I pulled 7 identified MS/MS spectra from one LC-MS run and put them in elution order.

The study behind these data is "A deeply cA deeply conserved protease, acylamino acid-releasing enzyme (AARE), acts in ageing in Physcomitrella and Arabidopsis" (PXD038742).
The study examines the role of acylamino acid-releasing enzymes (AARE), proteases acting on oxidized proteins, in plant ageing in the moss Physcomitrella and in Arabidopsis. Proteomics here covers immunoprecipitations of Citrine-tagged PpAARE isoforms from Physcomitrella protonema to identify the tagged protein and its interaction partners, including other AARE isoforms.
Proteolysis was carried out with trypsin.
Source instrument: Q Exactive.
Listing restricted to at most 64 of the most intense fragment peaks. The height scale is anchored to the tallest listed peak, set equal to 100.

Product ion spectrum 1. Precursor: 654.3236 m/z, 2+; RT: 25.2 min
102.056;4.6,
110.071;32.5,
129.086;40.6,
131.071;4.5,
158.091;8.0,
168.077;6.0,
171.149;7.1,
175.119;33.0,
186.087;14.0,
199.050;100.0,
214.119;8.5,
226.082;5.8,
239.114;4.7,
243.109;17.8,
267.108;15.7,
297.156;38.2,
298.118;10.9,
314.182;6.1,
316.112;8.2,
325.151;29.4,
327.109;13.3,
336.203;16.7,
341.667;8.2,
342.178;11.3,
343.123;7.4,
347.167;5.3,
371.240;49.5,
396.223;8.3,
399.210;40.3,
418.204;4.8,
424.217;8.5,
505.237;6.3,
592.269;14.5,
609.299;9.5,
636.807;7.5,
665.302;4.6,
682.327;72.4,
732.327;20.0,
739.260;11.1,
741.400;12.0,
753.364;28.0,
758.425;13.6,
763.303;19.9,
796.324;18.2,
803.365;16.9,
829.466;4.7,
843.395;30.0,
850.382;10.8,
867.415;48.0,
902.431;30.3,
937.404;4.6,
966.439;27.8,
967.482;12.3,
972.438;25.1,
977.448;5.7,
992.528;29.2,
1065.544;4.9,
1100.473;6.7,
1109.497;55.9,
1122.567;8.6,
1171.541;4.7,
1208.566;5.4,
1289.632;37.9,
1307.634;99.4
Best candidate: QGGVVNAPADHSR [very high]
Bonds covered: 8 of 12
Annotation: y6 = 682.327 | y8 = 867.415 | y3 = 399.210 | y1 = 175.119 | H immonium = 110.071 | b4-NH3 = 325.151 | y7 = 753.364 | b3 = 243.109 | b2 = 186.087 | b4 = 342.178 | y8-NH3 = 850.382 | b7-NH3 = 609.299 | y11 = 1122.567 | int(GGV) = 214.119 | b5-NH3 = 424.217 | y6 2+ = 341.667 | a2 = 158.091 | a4 = 314.182 | b2-H2O = 168.077 | b3-NH3 = 226.082 | y10 = 1065.544 | y6-NH3 = 665.302

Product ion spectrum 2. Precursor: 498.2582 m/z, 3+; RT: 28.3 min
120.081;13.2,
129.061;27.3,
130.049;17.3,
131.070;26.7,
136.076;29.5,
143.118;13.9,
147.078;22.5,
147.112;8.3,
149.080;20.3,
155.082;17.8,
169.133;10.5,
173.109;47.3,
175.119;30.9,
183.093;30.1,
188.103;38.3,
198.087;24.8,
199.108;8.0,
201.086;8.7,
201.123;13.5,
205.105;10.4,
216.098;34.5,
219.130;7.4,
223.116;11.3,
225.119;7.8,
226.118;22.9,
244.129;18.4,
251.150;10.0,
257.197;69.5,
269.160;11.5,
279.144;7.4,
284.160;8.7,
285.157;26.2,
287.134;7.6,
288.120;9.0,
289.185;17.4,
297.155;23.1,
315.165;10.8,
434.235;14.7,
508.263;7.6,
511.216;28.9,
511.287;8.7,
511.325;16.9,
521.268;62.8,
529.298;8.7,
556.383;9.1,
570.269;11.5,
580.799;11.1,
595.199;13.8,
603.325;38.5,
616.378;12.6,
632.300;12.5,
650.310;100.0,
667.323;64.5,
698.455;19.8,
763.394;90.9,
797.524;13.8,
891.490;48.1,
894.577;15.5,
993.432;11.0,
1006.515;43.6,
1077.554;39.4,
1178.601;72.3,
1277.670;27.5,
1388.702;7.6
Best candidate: NTVTADKLESTASR [very high]
Bonds covered: 11 of 13
Annotation: y6 = 650.310 | y7 = 763.394 | y11 = 1178.601 | y5 = 521.268 | y8 = 891.490 | y9 = 1006.515 | y10 = 1077.554 | a2 = 188.103 | b2 = 216.098 | y1 = 175.119 | y12 = 1277.670 | b2-H2O = 198.087 | b3-H2O = 297.155 | int(DK) = 244.129 | y4 = 434.235 | int(TV) = 201.123 | y6-H2O = 632.300 | b11 2+ = 580.799 | b3 = 315.165 | int(TAD) = 288.120

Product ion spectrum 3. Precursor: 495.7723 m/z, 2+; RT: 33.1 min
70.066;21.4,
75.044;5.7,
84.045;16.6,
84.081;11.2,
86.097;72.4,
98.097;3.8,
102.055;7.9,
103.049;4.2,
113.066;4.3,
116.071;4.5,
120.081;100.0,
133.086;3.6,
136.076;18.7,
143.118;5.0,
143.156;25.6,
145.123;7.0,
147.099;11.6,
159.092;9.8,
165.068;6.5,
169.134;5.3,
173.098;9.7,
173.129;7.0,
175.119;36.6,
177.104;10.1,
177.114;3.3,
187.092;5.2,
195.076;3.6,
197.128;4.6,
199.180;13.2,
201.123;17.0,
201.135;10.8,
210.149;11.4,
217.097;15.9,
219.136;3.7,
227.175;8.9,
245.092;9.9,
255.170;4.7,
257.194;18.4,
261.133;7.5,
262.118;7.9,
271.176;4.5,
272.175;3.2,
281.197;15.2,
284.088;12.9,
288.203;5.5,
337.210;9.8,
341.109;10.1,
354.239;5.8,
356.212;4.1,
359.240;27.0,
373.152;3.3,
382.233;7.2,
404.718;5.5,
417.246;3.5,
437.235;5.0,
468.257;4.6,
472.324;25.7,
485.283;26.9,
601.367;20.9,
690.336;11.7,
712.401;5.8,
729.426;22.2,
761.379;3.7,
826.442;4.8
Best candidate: FNQEIALR [very high]
Bonds covered: 6 of 7
Annotation: F immonium = 120.081 | L/I immonium = 86.097 | y1 = 175.119 | y3 = 359.240 | y4 = 472.324 | y6 = 729.426 | y5 = 601.367 | E-H2O immonium = 84.045 | b2-NH3 = 245.092 | b2 = 262.118 | E immonium = 102.055 | y6-NH3 = 712.401 | y2 = 288.203 | y7-NH3 = 826.442 | y2-NH3 = 271.176 | y6-H2O 2+ = 356.212 | b3-NH3 = 373.152

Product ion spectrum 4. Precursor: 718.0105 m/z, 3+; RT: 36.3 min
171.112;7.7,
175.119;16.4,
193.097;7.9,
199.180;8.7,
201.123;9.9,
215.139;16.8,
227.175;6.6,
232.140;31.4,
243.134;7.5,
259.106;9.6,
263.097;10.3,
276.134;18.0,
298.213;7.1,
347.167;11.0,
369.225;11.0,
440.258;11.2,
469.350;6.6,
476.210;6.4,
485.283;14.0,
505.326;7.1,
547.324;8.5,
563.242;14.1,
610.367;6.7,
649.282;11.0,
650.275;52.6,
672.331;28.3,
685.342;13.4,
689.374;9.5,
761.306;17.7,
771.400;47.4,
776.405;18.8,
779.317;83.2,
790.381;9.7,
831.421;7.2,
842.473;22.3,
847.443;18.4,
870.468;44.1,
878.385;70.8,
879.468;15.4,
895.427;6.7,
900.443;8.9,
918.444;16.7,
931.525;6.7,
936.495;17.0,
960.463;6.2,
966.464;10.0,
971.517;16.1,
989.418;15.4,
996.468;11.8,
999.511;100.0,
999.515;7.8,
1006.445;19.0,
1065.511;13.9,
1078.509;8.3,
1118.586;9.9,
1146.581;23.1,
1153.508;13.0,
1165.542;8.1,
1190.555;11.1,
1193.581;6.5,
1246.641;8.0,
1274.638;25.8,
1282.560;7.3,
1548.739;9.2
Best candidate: SLREGEVVEFQVESSEDGR [very high]
Bonds covered: 14 of 18
Annotation: b9 = 999.511 | y7 = 779.317 | y8 = 878.385 | y6 = 650.275 | b7 = 771.400 | b8 = 870.468 | y2 = 232.140 | b6 = 672.331 | b11 = 1274.638 | b10 = 1146.581 | a8 = 842.473 | y9 = 1006.445 | int(FQ) = 276.134 | y7-H2O = 761.306 | y1 = 175.119 | a9 = 971.517 | y9-NH3 = 989.418 | y5 = 563.242 | y10 = 1153.508 | y3 = 347.167 | a10 = 1118.586 | b2 = 201.123 | a11 = 1246.641 | y11 = 1282.560 | y4 = 476.210

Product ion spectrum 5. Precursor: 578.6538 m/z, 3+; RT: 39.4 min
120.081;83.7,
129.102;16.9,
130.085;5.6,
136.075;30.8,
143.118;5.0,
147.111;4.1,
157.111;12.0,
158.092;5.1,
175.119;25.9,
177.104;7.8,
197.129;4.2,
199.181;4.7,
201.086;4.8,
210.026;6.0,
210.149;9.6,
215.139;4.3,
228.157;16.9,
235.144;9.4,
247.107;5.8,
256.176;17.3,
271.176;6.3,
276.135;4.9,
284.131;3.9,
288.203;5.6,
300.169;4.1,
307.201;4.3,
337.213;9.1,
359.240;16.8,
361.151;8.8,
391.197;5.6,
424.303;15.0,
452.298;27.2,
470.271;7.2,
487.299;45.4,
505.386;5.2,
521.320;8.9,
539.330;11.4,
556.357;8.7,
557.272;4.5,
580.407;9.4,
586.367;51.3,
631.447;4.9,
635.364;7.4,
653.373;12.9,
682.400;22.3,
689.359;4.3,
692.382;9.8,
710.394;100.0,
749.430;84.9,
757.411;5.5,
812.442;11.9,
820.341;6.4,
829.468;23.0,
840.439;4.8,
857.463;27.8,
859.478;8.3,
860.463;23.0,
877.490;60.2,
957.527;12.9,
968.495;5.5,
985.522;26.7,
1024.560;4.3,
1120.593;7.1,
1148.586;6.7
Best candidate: RVPVSNGFQYVQALR [very high]
Bonds covered: 12 of 14
Annotation: b7 = 710.394 | y6 = 749.430 | b2-NH3 2+ = 120.081 | y7 = 877.490 | y5 = 586.367 | y4 = 487.299 | Y immonium = 136.075 | b8 = 857.463 | b4 = 452.298 | b9 = 985.522 | y1 = 175.119 | a8 = 829.468 | y7-NH3 = 860.463 | a7 = 682.400 | b2 = 256.176 | y3 = 359.240 | a4 = 424.303 | a9 = 957.527 | b6 = 653.373 | b5 = 539.330 | b7-H2O = 692.382 | b5-H2O = 521.320 | b6-H2O = 635.364 | y4-NH3 = 470.271 | a10 = 1120.593 | b10 = 1148.586 | y2-NH3 = 271.176 | y2 = 288.203 | int(QYV) = 391.197 | b9-NH3 = 968.495 | y1-NH3 = 158.092 | int(FQ) = 276.135 | b8-NH3 = 840.439 | y8 = 1024.560 | int(VP) = 197.129

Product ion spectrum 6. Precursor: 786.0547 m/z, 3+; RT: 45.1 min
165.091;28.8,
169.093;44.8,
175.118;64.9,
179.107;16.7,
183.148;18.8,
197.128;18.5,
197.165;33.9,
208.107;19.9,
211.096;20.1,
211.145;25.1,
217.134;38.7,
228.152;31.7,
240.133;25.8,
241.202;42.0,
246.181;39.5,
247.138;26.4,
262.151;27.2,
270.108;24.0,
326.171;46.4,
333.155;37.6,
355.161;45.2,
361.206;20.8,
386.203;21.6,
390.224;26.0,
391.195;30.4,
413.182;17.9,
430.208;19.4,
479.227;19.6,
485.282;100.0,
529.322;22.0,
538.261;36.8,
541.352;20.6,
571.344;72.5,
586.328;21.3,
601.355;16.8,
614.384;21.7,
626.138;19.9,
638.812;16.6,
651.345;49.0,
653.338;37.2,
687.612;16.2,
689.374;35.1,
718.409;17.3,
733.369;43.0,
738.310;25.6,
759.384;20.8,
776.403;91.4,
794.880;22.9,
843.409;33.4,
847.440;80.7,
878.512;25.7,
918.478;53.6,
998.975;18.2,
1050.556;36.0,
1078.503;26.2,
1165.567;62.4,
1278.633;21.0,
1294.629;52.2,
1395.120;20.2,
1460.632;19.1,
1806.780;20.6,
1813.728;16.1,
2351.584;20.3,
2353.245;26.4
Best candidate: QPFGQIPFFEDGDVKIFESR [high]
Bonds covered: 13 of 19
Annotation: y1 = 175.118 | y10 = 1165.567 | y11 = 1294.629 | y5 = 651.345 | y5 2+ = 326.171 | int(FGQ) = 333.155 | b6-H2O = 653.338 | y4 = 538.261 | y9 = 1050.556 | y14 2+ = 843.409 | y3 = 391.195 | y2 = 262.151 | y6 2+ = 390.224 | y7 = 878.512 | y13 2+ = 794.880 | b2-H2O = 208.107 | b4 = 430.208 | b13-H2O = 1460.632 | b4-NH3 = 413.182 | y11-H2O 2+ = 638.812

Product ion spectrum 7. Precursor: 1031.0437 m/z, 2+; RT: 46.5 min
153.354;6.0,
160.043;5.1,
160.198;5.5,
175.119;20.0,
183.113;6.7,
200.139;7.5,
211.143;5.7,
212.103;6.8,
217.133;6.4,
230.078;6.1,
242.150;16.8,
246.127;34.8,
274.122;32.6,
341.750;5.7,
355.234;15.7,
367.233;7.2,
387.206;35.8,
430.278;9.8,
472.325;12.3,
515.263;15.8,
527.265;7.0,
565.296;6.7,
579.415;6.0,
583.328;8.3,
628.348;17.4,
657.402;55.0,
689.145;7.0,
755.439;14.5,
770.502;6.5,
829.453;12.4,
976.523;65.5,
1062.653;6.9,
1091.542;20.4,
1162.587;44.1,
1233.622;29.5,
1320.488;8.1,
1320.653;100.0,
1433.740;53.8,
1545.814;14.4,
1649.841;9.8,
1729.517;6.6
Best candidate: C(+57.02)LLQLLSAADFGDGGLAAIR [very high]
Bonds covered: 13 of 19
Annotation: y14 = 1320.653 | y10 = 976.523 | y7 = 657.402 | y15 = 1433.740 | y12 = 1162.587 | b3 = 387.206 | a2 = 246.127 | b2 = 274.122 | y13 = 1233.622 | y11 = 1091.542 | y1 = 175.119 | b5 = 628.348 | int(LQ) = 242.150 | b4 = 515.263 | int(LLQ) = 355.234 | y9 = 829.453 | y4 = 430.278 | int(GDG) = 230.078